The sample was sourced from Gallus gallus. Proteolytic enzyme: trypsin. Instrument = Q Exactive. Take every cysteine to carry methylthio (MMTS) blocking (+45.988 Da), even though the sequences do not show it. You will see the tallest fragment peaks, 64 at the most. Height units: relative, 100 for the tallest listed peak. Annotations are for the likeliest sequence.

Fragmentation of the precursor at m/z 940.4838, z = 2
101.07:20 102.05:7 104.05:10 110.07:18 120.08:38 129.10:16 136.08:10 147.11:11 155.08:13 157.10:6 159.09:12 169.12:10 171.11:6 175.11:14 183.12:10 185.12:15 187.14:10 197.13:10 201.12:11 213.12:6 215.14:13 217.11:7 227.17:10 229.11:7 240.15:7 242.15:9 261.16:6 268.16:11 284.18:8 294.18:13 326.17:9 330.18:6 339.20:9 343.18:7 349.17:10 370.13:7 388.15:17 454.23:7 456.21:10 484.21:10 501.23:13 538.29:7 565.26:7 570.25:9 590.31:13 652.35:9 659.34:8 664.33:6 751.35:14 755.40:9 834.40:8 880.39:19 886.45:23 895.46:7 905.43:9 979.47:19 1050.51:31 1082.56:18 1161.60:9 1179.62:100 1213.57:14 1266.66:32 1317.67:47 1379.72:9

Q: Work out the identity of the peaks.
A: y1 = 147.11; y2 = 294.18; y5 = 652.35; y7 = 886.45; y9 = 1082.56; y10 = 1179.62; y10++ = 590.31; y11 = 1266.66; y12 = 1379.72; b2 = 215.14; b5 = 501.23; b9 = 895.46; y10-H2O = 1161.60; b2-H2O = 197.13; b5-NH3 = 484.21; a2 = 187.14; int(TGND) = 388.15; Imm-M = 104.05; Imm-F = 120.08

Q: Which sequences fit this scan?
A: ITGNDLSPPVSFNLMFK
Posterior probability: 0.99
Other candidates: none in contention

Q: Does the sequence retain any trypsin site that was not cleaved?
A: None.